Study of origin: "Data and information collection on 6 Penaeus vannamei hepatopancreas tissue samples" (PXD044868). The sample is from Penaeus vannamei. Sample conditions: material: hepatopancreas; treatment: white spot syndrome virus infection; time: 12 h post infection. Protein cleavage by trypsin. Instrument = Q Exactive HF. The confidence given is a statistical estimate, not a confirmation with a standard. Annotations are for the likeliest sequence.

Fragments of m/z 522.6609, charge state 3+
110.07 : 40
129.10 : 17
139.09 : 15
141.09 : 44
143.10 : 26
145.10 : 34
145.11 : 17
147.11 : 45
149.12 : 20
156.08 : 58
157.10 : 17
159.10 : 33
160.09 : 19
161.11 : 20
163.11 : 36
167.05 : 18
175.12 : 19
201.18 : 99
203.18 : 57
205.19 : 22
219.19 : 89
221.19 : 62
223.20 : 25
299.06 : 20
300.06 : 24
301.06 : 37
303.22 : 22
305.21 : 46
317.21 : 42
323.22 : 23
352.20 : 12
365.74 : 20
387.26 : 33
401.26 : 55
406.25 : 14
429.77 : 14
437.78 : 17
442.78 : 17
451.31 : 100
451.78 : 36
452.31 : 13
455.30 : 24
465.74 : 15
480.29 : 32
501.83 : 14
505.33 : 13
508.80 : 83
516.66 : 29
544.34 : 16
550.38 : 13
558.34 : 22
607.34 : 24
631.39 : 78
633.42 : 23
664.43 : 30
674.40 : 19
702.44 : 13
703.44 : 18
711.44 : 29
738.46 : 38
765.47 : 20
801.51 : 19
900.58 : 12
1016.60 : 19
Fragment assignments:
- 305.21: intact tag
- 317.21: b3++
- 442.78: b6-H2O++
- 451.31: y1+
- 451.78: b6++
- 508.80: b7++
- 516.66: p-H2O+++
- 550.38: y2+
- 558.34: b8++
- 633.42: b3+
- 664.43: y3+
- 1016.60: b7+
Proposed sequence: LK[+304.2054]STAPNVK[+304.2054] (prob. 0.80)
Precursor neutral mass: 1564.961 Da